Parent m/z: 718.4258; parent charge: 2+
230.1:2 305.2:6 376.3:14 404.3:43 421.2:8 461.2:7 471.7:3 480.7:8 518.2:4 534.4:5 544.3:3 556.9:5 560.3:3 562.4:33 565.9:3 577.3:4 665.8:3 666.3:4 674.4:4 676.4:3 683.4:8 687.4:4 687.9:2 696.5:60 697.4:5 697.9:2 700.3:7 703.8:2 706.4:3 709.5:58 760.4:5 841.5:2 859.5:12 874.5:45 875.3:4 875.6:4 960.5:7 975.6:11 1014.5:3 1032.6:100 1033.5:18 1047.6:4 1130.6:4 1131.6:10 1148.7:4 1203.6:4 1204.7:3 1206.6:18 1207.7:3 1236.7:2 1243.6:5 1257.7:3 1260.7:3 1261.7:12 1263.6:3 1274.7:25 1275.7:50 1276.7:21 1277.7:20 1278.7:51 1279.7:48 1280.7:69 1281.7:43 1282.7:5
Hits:
#1 (+304.21)-VGTPTVTSTLR	confident
Modified residues: a TMTpro tag on the N-terminus | Formula: C56[13C]7H111N15[15N]2O20 | Error: +0.3 ppm | Matched intensity: 44% | Bonds covered: 9 of 10 | Protein: Catalyzes the cleavage of p-aminobenzoyl-glutamate to p-aminobenzoate and glutamate, subunit A (KY5_0868, A0A291Q315) | Protein's organism: Streptomyces formicae | Observed mass: 1434.837 Da | Order taken from the database: P4-T5
Peak annotations: 1032.6 [y10], 709.5 [parent-H2O 2+], 874.5 [y8], 404.3 [b1], 562.4 [b3], 1033.5 [y10 13C], 376.3 [a1], 859.5 [b6], 1261.7 [b10], 975.6 [y9], 1131.6 [b9-NH3], 960.5 [b7], 461.2 [b2], 1243.6 [b10-H2O], 534.4 [a3], 577.3 [y5], 1047.6 [b8], 1148.7 [b9], 1130.6 [b9-H2O], 676.4 [y6], 544.3 [b3-H2O], 560.3 [y5-NH3], 1014.5 [y10-H2O], 841.5 [b6-H2O]

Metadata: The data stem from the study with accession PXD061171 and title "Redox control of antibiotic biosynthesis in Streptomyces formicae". In terms of species, the sample is from Streptomyces formicae. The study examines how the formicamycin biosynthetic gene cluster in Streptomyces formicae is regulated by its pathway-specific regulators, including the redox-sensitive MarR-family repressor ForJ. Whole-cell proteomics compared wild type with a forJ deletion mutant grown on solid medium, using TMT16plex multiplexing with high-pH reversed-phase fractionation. Sample details: material: whole-cell biomass; medium: SFM agar; time: 5 days growth. Cleavage enzyme: trypsin. Recorded with CID fragmentation (instrument: Orbitrap Eclipse). Low-resolution MS/MS; allow 0.5 m/z on fragment masses.